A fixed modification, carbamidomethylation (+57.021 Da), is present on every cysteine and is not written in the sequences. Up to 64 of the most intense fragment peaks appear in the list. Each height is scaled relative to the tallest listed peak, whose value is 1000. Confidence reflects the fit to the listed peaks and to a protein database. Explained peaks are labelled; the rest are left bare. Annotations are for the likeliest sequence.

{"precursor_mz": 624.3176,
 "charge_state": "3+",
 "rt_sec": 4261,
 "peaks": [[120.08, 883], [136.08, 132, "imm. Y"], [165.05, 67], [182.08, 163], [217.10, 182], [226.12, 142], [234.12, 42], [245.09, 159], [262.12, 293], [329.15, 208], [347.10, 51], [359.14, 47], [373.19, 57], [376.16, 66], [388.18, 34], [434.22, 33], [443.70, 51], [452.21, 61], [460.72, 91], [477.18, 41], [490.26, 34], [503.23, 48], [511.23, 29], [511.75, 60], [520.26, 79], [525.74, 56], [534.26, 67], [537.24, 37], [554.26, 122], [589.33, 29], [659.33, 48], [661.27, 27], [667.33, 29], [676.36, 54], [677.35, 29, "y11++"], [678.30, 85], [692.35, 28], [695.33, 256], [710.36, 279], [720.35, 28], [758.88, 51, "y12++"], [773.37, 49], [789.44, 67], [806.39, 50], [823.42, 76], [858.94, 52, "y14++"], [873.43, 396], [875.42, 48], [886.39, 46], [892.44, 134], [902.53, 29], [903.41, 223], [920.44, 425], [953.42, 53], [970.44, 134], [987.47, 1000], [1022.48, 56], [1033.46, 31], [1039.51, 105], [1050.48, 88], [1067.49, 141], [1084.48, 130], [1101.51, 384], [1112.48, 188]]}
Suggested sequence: GPSLYNHVDSLEDLRR
P(correct): 0.60
Neutral mass: 1869.931 Da

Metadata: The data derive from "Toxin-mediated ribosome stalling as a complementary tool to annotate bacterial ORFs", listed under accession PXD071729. The sample was sourced from Mycobacterium tuberculosis H37Rv. Enzyme used for proteolysis: trypsin. Spectra from Orbitrap Eclipse.